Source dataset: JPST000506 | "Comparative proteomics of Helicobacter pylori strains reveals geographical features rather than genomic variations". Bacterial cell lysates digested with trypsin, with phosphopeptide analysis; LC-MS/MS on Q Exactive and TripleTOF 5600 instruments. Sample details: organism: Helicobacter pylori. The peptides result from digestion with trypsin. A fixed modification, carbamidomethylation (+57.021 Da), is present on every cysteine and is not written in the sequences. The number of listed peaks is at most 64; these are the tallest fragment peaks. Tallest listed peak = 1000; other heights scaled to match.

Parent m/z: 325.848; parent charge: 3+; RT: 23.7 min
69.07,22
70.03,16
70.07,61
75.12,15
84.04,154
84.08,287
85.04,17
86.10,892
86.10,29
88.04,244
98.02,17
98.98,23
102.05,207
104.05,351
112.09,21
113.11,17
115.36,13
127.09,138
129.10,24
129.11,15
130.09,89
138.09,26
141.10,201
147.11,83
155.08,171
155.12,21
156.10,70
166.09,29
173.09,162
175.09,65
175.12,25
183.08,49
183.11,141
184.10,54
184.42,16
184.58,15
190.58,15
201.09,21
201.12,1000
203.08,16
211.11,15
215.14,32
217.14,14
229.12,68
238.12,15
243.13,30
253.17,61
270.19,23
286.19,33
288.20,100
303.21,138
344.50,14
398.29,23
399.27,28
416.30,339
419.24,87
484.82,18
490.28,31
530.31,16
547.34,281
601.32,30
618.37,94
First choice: DLEAMLRK
Match confidence: 0.99
Close rivals: n/a
PTMs: none
Matched intensity: 76%
Cleavages seen: 6 of 7
Neutral mass: 974.522 Da
Annotated peaks: 201.12: a2, 86.10: imm L/I, 104.05: imm M, 416.30: y3, 84.08: imm K-NH3, 547.34: y4, 88.04: a1, 102.05: imm E, 173.09: internal EA-CO, 84.04: imm E-H2O, 303.21: y2, 618.37: y5, 130.09: y1-NH3, 147.11: y1, 229.12: b2, 175.09: internal AM-CO, 183.08: internal EA-H2O, 286.19: y2-NH3, 215.14: internal LE-CO, 243.13: internal LE, 399.27: y3-NH3, 129.10: y1-H2O, 270.19: internal LR, 398.29: y3-H2O, 112.09: imm R-NH3, 201.09: internal EA, 203.08: internal AM, 530.31: y4-NH3, 211.11: b2-H2O, 129.11: imm R